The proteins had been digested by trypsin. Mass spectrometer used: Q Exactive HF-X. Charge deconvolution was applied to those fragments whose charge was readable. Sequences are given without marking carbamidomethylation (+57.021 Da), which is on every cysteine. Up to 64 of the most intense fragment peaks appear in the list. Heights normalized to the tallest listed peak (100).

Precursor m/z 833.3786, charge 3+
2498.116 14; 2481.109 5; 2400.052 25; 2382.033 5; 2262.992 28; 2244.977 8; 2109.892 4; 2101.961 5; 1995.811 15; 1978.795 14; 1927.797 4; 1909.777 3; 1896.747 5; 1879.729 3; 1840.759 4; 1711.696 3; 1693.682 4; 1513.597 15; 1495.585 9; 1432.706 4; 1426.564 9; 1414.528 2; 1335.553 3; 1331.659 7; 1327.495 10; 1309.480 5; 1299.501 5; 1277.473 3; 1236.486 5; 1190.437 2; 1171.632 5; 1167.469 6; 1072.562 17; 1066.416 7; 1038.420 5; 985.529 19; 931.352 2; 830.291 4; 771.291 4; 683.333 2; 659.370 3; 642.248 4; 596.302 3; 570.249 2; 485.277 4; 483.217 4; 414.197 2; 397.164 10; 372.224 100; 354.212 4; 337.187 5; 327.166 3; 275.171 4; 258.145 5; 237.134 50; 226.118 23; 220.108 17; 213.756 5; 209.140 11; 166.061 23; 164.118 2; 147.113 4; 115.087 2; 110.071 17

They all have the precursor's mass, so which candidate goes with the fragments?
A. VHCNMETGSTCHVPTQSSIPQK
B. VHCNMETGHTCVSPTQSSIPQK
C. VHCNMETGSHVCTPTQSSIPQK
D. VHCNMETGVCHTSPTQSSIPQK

B, that is, VHCNMETGHTCVSPTQSSIPQK.

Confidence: 99%
Fragment annotation: 372.224 = y3, 237.134 = b2, 226.118 = int. PQ, 985.529 = y9, 1072.562 = y10, 110.071 = imm(H), 1513.597 = b13, 1995.811 = b18-H2O, 2498.116 = parent, 209.140 = a2, 397.164 = b3, 1327.495 = b11, 1495.585 = b13-H2O, 1426.564 = b12, 2244.977 = y20-NH3, 1066.416 = b9, 1331.659 = y12, 1167.469 = b10, 1038.420 = a9, 1299.501 = a11, 2382.033 = y21-NH3, 1171.632 = y11, 1309.480 = b11-H2O, 2101.961 = y19, 258.145 = y2-NH3, 642.248 = b5, 1693.682 = b15-H2O, 275.171 = y2, 1432.706 = y13, 147.113 = y1, 354.212 = y3-H2O, 2109.892 = b19-NH3, 771.291 = b6, 327.166 = int. PTQ, 659.370 = y6, 1711.696 = b15, 414.197 = int. SPTQ